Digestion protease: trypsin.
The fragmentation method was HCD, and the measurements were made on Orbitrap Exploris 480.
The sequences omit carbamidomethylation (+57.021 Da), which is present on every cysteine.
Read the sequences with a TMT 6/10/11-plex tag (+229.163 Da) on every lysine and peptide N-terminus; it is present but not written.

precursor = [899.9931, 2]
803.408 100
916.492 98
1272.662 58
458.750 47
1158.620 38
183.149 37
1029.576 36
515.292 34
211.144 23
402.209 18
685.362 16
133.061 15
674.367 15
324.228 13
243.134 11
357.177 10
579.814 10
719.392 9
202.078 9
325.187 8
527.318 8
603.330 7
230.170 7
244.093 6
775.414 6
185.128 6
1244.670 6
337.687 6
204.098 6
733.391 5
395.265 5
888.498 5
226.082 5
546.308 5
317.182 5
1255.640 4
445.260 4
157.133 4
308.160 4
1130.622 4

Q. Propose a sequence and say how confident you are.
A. AGSTGAEIIENPILAN
Confidence in the match: very strong

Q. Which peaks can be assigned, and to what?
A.
| m/z | ion |
|---|---|
| 133.061 | y(1) |
| 157.133 | int LA-CO |
| 183.149 | int PI-CO |
| 185.128 | int LA |
| 204.098 | y(2) |
| 211.144 | int PI |
| 226.082 | int EN-H2O |
| 230.170 | tag ion |
| 243.134 | int EI |
| 244.093 | int EN |
| 317.182 | y(3) |
| 324.228 | int PIL |
| 325.187 | int NPI |
| 357.177 | int IEN |
| 395.265 | int PILA |
| 445.260 | b(3) |
| 527.318 | y(5) |
| 546.308 | b(4) |
| 603.330 | b(5) |
| 674.367 | b(6) |
| 775.414 | a(7) |
| 803.408 | b(7) |
| 888.498 | a(8) |
| 916.492 | b(8) |
| 1029.576 | b(9) |
| 1130.622 | a(10) |
| 1158.620 | b(10) |
| 1244.670 | a(11) |
| 1255.640 | b(11)-NH3 |
| 1272.662 | b(11) |

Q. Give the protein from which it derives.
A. DNA-directed RNA polymerase subunit beta' (rpoC, A0A1Z3W9B4, Chryseobacterium indologenes), residues 754 to 769 (shared; other genes: 1).